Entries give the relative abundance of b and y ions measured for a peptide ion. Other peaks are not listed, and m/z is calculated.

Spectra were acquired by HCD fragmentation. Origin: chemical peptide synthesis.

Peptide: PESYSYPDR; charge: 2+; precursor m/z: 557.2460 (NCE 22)
175.119 800 y1
227.103 5498 b2
314.135 1400 b3
387.199 1400 y3
477.198 800 b4
550.262 1300 y4
564.230 500 b5
637.294 2500 y5
727.293 400 b6
800.357 1801 y6
887.389 10000 y7
939.373 500 b8
1016.432 2200 y8

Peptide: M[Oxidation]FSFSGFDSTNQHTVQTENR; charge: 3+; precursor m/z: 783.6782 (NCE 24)
175.119 217 y1
289.162 652 y2
295.111 5977 b2
382.143 2174 b3
492.746 217 y8^2+
519.252 435 y4
529.212 217 b4
613.797 326 y10^2+
616.244 435 b5
647.311 761 y5
664.321 326 y11^2+
673.265 109 b6
707.837 1848 y12^2+
746.379 652 y6
765.351 2065 y13^2+
802.328 217 b14^2+
820.333 109 b7
838.885 1522 y14^2+
847.427 870 y7
867.396 5220 y15^2+
910.912 7720 y16^2+
935.360 217 b8
984.446 6304 y17^2+
1027.962 10000 y18^2+
1101.496 1196 y19^2+
1112.544 217 y9
1226.587 109 y10
1414.667 217 y12

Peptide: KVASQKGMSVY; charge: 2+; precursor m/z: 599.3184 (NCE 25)
182.081 3799 y1
228.171 2100 b2
281.150 1899 y2
299.208 1500 b3
368.182 400 y3
386.240 500 b4
415.731 500 b8^2+
459.247 1200 b9^2+
508.781 7202 b10^2+
514.298 1200 b5
642.393 1500 b6
684.339 1100 y6
699.415 300 b7
812.397 700 y7
830.455 1801 b8
899.429 2100 y8
917.487 2600 b9
970.466 10000 y9
1069.535 3601 y10

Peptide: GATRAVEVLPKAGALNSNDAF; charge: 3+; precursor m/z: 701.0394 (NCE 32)
166.086 4900 y1
237.123 1600 y2
343.185 600 b7^2+
352.150 200 y3
386.215 200 b4
392.719 1000 b8^2+
449.261 200 b9^2+
556.320 800 b6
597.354 500 b12^2+
602.801 200 y12^2+
625.864 300 b13^2+
661.383 400 b14^2+
685.363 3799 b7
717.925 400 b15^2+
774.946 1899 b16^2+
784.431 7402 b8
818.462 700 b17^2+
875.484 800 b18^2+
897.515 10000 b9
932.997 3601 b19^2+
1122.663 400 b11
1193.700 300 b12
1204.596 400 y12

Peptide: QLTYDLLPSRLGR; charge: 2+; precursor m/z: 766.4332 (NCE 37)
175.119 2300 y1
232.140 800 y2
242.150 2800 b2
343.198 3000 b3
345.224 1100 y3
399.751 1000 y7^2+
456.293 10000 y8^2+
501.326 200 y4
513.806 800 y9^2+
595.338 800 y10^2+
621.288 900 b5
645.862 1700 y11^2+
679.377 200 b12^2+
685.410 4099 y6
702.404 1200 y12^2+
734.372 200 b6
798.494 1000 y7
911.578 2200 y8
1026.605 1000 y9
1189.669 1000 y10
1290.716 1200 y11
1357.747 500 b12

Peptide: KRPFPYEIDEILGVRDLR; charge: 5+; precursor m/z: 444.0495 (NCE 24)
175.119 793 y1
276.840 317 y7^3+
288.203 4919 y2
314.535 317 y8^3+
329.703 159 y5^2+
358.214 4919 y6^2+
395.224 1904 b6^2+
395.891 317 y10^3+
414.756 10000 y7^2+
459.745 6348 b7^2+
471.298 3650 y8^2+
516.287 2063 b8^2+
529.325 317 b4
535.819 3491 y9^2+
553.303 317 b14^3+
559.331 635 y4
573.801 3015 b9^2+
593.333 5239 y10^2+
638.322 4443 b10^2+
649.875 635 y11^2+
694.864 1270 b11^2+
789.441 317 b6

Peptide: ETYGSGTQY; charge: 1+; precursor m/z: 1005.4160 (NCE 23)
231.098 200 b2
310.140 3799 y2
394.161 800 b3
411.187 2200 y3
451.182 1000 b4
468.209 2100 y4
538.214 2500 b5
555.241 3601 y5
595.236 2400 b6
612.262 10000 y6
696.284 5200 b7
775.326 9502 y7
824.342 7798 b8
876.373 500 y8